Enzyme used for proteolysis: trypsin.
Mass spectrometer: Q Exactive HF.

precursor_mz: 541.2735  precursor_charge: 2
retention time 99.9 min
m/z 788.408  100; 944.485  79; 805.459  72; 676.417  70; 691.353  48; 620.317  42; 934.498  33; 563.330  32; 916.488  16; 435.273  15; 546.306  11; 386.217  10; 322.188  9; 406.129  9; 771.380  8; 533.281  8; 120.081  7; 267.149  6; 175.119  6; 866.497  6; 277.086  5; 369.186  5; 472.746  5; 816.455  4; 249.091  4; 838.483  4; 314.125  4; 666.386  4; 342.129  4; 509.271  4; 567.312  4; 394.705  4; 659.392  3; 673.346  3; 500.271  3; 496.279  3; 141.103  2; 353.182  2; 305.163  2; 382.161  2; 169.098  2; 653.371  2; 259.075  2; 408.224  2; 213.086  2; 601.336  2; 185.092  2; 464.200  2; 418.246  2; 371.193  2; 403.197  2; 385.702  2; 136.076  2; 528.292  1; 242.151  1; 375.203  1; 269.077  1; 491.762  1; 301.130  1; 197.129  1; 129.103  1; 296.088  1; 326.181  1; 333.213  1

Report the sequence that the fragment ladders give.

The neutral mass of the precursor (m/z 541.2735, 2+) is 1080.532 Da.

For the y series, read from the C-terminus and start from water plus a proton (19.018):
y1 175.119: +156.101 = R
y2 322.188: +147.069 = F
y3 435.273: +113.085 = L/I
y4 563.330: +128.057 = Q
y5 676.417: +113.087 = L/I
y6 805.459: +129.042 = E
y7 934.498: +129.039 = E
From the last y ion to the intact peptide (MH+): 147.04 = M(+15.99)

Here is the b series, read from the N-terminus and starting from a proton (1.007):
b2 277.086: +276.079 = a gap, perhaps E + M(+15.99)
b3 406.129: +129.043 = E

Record: peptide M(ox)EELQIFR, matched; mass 1080.527 Da, calculated. The mass differences alone cannot distinguish L from I.

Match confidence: 0.99
Fragment annotation:
ion	m/z
immonium F	120.081
y1	175.119
b2-CH4SO	213.086
internal-LQ	242.151
a2	249.091
b2-H2O	259.075
b2	277.086
y2-NH3	305.163
y2	322.188
b3-CH4SO	342.129
internal-ELQ-H2O	353.182
internal-ELQ	371.193
b3	406.129
y3-NH3	418.246
y3	435.273
prec-CH4SO++	509.271
y4-NH3	546.306
y4	563.330
y5-NH3	659.392
y5	676.417
y6	805.459
y7-H2O	916.488
y7	934.498
Likely interfering peptide: FFPASFPNR, 2+, precursor 541.78. Ions: y3 386.217, y4 533.281, y5 620.317, y6 691.353, y7 788.408